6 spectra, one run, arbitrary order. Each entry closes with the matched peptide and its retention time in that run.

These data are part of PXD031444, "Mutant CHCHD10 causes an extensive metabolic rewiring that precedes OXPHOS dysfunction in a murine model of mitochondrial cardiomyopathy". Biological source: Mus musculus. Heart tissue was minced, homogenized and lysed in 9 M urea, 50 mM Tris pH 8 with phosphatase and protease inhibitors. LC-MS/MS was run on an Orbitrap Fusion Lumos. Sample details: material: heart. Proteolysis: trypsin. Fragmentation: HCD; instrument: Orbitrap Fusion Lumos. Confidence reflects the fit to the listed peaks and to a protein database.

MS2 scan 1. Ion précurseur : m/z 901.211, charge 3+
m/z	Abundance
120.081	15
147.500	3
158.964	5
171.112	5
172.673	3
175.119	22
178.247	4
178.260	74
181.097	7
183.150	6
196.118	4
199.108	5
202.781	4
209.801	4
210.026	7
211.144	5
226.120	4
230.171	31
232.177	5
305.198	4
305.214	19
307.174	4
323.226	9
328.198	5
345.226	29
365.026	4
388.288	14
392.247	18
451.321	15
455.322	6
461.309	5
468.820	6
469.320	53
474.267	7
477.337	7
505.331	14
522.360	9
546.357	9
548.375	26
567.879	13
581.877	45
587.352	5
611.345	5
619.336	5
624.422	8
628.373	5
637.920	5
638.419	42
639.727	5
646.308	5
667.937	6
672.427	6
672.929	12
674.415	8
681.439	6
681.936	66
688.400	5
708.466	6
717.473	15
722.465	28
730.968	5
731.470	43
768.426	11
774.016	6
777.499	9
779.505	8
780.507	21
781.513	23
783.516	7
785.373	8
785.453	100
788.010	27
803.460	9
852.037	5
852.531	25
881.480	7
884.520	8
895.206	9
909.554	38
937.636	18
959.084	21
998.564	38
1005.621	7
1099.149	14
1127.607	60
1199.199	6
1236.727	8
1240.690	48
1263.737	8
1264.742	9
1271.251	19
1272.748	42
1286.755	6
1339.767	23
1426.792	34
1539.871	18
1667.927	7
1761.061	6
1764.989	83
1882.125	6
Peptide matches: {"(tmtpro)-SLK(tmtpro)PGALSVIENVPTIEGLR": "99%"}
Annotated peaks:
- GL internal, 171.11
- y1, 175.12
- PT-H2O internal, 181.10
- PT internal, 199.11
- PGA internal, 226.12
- whole tag, 305.21
- y3-NH3, 328.20
- y3, 345.23
- b1, 392.25
- b3²⁺, 469.32
- y4, 474.27
- a2, 477.34
- b2, 505.33
- b5²⁺, 546.36
- b6²⁺, 581.88
- y5, 587.35
- PTIEGL internal, 611.35
- b7²⁺, 638.42
- b8-H2O²⁺, 672.93
- b8²⁺, 681.94
- y6, 688.40
- b9-H2O²⁺, 722.47
- b9²⁺, 731.47
- y7-NH3, 768.43
- b10-NH3²⁺, 779.51
- y7, 785.45
- b10²⁺, 788.01
- b11²⁺, 852.53
- y8, 884.52
- precursor-H2O³⁺, 895.21
- b12²⁺, 909.55
- b3, 937.64
- b13²⁺, 959.08
- y9, 998.56
- y18²⁺, 1099.15
- y10, 1127.61
- b18-NH3²⁺, 1199.20
- y11, 1240.69
- y12, 1339.77
- y13, 1426.79
- y14, 1539.87
- y16, 1667.93
- y17, 1764.99
Recorded at 91.9 min

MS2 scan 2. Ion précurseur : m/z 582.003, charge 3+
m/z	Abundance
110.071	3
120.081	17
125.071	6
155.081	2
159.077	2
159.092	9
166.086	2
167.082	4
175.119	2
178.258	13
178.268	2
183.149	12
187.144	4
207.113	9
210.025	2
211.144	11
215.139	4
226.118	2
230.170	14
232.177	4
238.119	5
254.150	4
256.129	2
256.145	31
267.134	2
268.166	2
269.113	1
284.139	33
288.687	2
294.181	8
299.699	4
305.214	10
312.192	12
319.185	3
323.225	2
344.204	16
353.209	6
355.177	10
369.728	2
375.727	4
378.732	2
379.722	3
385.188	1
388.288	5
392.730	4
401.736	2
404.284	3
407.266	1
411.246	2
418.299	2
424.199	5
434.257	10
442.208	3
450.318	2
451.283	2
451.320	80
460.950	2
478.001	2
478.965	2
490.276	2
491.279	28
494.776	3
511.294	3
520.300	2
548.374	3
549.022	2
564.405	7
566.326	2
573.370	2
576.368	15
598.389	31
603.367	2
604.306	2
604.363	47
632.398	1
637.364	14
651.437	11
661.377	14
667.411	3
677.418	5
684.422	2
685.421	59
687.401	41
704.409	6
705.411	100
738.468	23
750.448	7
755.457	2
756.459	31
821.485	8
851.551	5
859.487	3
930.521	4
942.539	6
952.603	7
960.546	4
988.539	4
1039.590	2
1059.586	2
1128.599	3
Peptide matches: {"(tmtpro)-EGITPWASFK(tmtpro)": "99%"}
Annotated peaks:
- F immonium, 120.08
- AS internal, 159.08
- W immonium, 159.09
- IT-CO internal, 187.14
- IT internal, 215.14
- PW-CO internal, 256.15
- PW internal, 284.14
- ITP-H2O internal, 294.18
- y2²⁺, 299.70
- whole tag, 305.21
- ITP internal, 312.19
- PWA internal, 355.18
- y4-H2O²⁺, 369.73
- y4²⁺, 378.73
- TPW internal, 385.19
- b1, 434.26
- PWAS internal, 442.21
- y1, 451.32
- b2, 491.28
- y6-H2O²⁺, 511.29
- y6²⁺, 520.30
- a3, 576.37
- y2, 598.39
- b3, 604.36
- y3-H2O, 667.41
- a4, 677.42
- y3, 685.42
- b4-H2O, 687.40
- b4, 705.41
- y4, 756.46
- y5, 942.54
- a6, 960.55
- b6, 988.54
- y6, 1039.59
- b7, 1059.59
- b8-H2O, 1128.60
Recorded at 77.8 min

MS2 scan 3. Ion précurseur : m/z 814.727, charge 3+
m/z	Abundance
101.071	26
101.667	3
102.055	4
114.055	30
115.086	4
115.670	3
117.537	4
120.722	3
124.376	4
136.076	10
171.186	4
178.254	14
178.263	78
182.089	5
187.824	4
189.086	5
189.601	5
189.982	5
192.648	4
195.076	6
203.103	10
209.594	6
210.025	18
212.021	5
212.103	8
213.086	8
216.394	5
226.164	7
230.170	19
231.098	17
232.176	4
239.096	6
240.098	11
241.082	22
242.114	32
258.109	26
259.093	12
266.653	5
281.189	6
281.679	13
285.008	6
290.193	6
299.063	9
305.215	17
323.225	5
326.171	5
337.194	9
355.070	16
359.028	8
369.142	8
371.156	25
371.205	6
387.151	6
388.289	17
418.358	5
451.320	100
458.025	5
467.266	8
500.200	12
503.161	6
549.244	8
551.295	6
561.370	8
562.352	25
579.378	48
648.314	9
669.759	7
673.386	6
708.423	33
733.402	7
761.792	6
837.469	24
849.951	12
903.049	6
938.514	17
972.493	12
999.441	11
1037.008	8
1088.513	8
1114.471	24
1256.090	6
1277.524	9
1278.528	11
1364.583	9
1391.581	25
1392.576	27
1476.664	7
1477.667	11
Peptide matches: {"(ac)-AQEEEDVRDYNLTEEQK(tmtpro)": "99%"}
Annotated peaks:
- Q immonium, 101.07
- E immonium, 102.06
- b1, 114.06
- Y immonium, 136.08
- TE-CO internal, 203.10
- TE-H2O internal, 213.09
- y1²⁺, 226.16
- TE internal, 231.10
- QE-H2O internal, 240.10
- EE-H2O internal, 241.08
- b2, 242.11
- QE internal, 258.11
- EE internal, 259.09
- y2-NH3²⁺, 281.68
- y2²⁺, 290.19
- whole tag, 305.22
- QEE-H2O internal, 369.14
- b3, 371.16
- DVR internal, 371.21
- QEE internal, 387.15
- y1, 451.32
- b4, 500.20
- EEED internal, 503.16
- RDYN internal, 549.24
- y2-H2O, 561.37
- y2-NH3, 562.35
- y2, 579.38
- y3, 708.42
- y4, 837.47
- y11²⁺, 849.95
- y5, 938.51
- b8, 999.44
- b9, 1114.47
- b10, 1277.52
- b10 13C, 1278.53
- b11, 1391.58
- b11 13C, 1392.58
Recorded at 46.0 min

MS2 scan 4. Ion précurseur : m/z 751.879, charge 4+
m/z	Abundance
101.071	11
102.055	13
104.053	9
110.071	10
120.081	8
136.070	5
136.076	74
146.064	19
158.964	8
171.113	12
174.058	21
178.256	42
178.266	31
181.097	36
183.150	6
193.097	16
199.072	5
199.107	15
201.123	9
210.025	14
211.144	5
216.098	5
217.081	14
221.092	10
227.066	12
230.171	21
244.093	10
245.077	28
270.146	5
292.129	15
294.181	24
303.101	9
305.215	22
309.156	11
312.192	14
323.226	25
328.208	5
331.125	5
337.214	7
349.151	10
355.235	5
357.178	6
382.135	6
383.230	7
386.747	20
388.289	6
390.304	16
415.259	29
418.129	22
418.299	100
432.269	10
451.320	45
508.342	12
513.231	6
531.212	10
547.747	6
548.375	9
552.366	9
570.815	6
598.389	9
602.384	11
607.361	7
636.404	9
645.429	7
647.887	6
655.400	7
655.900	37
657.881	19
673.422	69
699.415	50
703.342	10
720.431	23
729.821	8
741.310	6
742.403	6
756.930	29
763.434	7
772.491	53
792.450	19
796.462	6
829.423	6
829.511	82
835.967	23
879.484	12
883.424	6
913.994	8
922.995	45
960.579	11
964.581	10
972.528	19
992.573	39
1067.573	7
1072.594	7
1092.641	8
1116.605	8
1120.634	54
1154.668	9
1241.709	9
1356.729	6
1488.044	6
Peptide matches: {"(ac)-MEDIDQSSLVSSSADSPPRPPPAFK(tmtpro)": "99%"}
Annotated peaks:
- Q immonium, 101.07
- E immonium, 102.06
- M immonium, 104.05
- F immonium, 120.08
- a1, 146.06
- b1, 174.06
- b2, 303.10
- whole tag, 305.22
- DQS internal, 331.13
- IDQ internal, 357.18
- b3, 418.13
- y5²⁺, 432.27
- y1, 451.32
- b4, 531.21
- y2, 598.39
- y9²⁺, 655.90
- y10²⁺, 699.42
- y11²⁺, 756.93
- y12²⁺, 792.45
- y13²⁺, 835.97
- y14²⁺, 879.48
- y15-H2O²⁺, 913.99
- y15²⁺, 923.00
- y6, 960.58
- y16²⁺, 972.53
- y18²⁺, 1072.59
Recorded at 73.6 min

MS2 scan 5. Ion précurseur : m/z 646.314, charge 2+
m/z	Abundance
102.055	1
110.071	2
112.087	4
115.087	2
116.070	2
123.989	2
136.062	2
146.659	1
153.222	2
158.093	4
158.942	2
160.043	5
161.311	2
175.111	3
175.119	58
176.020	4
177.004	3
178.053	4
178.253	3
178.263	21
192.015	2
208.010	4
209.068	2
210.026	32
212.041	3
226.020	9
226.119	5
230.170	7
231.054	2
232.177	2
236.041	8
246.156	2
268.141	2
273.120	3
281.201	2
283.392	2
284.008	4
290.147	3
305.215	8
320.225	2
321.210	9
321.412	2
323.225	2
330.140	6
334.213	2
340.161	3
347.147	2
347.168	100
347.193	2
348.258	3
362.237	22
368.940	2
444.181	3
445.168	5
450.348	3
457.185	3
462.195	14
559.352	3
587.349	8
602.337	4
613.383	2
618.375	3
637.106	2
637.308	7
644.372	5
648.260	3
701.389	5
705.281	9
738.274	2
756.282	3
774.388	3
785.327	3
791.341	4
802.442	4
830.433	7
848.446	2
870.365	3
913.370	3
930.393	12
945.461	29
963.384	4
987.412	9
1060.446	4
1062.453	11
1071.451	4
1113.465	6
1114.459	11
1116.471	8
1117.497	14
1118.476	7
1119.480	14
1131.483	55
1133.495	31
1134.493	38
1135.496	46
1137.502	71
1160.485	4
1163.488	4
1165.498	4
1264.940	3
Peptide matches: {"(tmtpro)-GPQGGEDGDR": "99%"}
Annotated peaks:
- E immonium, 102.06
- R-NH3 immonium, 112.09
- y1-NH3, 158.09
- y1, 175.12
- y2-NH3, 273.12
- y2, 290.15
- whole tag, 305.22
- y3-NH3, 330.14
- PQGG internal, 340.16
- y3, 347.17
- b1, 362.24
- y4-H2O, 444.18
- y4-NH3, 445.17
- y9-NH3²⁺, 457.19
- y4, 462.20
- a3, 559.35
- b3, 587.35
- precursor-H2O²⁺, 637.31
- b4, 644.37
- y6, 648.26
- b5, 701.39
- y7, 705.28
- a6, 802.44
- b6, 830.43
- y9-NH3, 913.37
- y9, 930.39
- b7, 945.46
Recorded at 9.9 min

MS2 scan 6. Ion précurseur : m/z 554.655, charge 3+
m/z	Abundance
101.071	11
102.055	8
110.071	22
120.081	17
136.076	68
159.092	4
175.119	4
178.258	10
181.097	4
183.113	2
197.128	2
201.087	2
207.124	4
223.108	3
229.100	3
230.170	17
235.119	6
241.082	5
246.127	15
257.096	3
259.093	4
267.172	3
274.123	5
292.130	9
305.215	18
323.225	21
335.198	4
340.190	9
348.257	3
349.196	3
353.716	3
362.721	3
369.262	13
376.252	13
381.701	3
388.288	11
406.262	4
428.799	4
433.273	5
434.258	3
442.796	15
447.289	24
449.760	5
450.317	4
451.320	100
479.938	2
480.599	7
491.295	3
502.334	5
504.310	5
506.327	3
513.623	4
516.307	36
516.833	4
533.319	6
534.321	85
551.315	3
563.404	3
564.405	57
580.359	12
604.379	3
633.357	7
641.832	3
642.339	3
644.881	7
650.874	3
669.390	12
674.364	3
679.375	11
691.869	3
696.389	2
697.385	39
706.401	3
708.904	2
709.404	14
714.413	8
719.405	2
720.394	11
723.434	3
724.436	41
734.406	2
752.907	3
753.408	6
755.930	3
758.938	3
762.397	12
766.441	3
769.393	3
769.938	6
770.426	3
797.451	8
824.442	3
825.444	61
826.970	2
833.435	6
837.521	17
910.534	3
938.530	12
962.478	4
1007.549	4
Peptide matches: {"(tmtpro)-AASYQLC(cam)LK(tmtpro)": "90%"}
Annotated peaks:
- Q immonium, 101.07
- Y immonium, 136.08
- LC(cam)-CO internal, 246.13
- LC(cam) internal, 274.12
- YQ internal, 292.13
- whole tag, 305.22
- a1, 348.26
- y3²⁺, 362.72
- b1, 376.25
- b2, 447.29
- y1, 451.32
- a3, 506.33
- b3-H2O, 516.31
- b3, 534.32
- y2, 564.41
- a4, 669.39
- b4-H2O, 679.38
- b4, 697.39
- y3, 724.44
- a5, 797.45
- b5, 825.44
- y4, 837.52
- a6, 910.53
- b6, 938.53
Recorded at 57.5 min